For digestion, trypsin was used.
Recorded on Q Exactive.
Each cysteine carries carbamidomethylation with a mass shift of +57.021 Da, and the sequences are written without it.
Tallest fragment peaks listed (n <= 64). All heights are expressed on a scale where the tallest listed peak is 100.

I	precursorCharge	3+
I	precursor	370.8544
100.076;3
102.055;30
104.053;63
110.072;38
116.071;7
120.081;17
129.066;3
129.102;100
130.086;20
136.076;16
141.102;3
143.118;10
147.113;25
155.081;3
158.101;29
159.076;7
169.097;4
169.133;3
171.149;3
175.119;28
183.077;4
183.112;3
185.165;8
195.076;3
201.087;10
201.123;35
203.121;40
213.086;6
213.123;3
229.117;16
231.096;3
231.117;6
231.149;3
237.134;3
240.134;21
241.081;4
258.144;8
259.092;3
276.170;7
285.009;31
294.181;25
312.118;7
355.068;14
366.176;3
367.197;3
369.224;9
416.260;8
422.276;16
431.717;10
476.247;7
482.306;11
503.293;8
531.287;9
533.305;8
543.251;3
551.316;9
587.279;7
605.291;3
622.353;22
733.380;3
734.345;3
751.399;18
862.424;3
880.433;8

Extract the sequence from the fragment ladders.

For precursor m/z 370.8544 and charge 3+: neutral mass 1109.541 Da.

y ions read from the C-terminal end; the starting point is water plus a proton (19.018):
y1 147.113: +128.095 = K
y2 294.181: +147.068 = F
y3 422.276: +128.095 = K
y4 551.316: +129.040 = E
y5 622.353: +71.037 = A
y6 751.399: +129.046 = E
y7 880.433: +129.034 = E
From the last y ion up to MH+: 230.12 = a mass that would fit M + V

Putting the steps together: {230.12}EEAEKFK. This is not a full sequence.

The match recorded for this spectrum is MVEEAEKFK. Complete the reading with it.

230.12 = MV (calculated 230.109)
Peptide mass: 1109.543 Da (calculated).

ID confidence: near certain
Assignments: 102.055 imm. E | 104.053 imm. M | 120.081 imm. F | 129.102 y1-H2O | 130.086 y1-NH3 | 147.113 y1 | 203.121 a2 | 231.117 b2 | 276.170 y2-H2O | 294.181 y2 | 367.197 y6-H2O²⁺ | 422.276 y3 | 431.717 y7-H2O²⁺ | 476.247 int. AEKF | 533.305 y4-H2O | 551.316 y4 | 622.353 y5 | 733.380 y6-H2O | 751.399 y6 | 862.424 y7-H2O | 880.433 y7